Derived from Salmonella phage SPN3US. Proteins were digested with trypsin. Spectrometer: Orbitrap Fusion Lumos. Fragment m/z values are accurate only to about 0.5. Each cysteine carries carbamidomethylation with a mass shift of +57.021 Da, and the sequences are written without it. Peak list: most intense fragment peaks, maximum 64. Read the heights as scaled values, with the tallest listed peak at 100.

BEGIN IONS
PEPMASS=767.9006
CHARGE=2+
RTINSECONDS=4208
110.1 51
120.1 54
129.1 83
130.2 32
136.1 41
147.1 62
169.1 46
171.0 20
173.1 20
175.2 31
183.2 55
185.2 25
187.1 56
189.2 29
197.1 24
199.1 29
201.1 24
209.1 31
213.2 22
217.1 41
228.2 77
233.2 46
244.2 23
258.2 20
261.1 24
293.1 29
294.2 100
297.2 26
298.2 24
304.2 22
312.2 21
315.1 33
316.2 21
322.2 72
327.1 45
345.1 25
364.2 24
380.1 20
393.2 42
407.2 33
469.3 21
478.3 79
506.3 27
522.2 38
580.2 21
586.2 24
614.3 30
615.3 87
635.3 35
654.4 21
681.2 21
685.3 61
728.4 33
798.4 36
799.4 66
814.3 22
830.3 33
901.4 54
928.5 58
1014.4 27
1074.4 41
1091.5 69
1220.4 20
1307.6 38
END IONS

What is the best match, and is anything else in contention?
GAVSEYEALHAIFK
Confidence in the match: near certain, 99%

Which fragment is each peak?
m/z 147.1: y1
m/z 294.2: y2
m/z 407.2: y3
m/z 478.3: y4
m/z 615.3: y5
m/z 728.4: y6
m/z 799.4: y7
m/z 928.5: y8
m/z 1091.5: y9
m/z 1220.4: y10
m/z 1307.6: y11
m/z 654.4: y11++
m/z 228.2: b3
m/z 315.1: b4
m/z 297.2: b4-H2O
m/z 129.1: b2 or y1-H2O
m/z 110.1: imm. H
m/z 120.1: imm. F
m/z 136.1: imm. Y

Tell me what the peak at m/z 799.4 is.
m/z 799.4: y7, the last 7 residues (ALHAIFK), charge 1+.

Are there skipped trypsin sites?
Missed cleavages: none.

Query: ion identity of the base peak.
The ion at m/z 294.2 is y2, corresponding to the last 2 residues (FK), charge 1+.

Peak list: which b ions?
b3 and b4.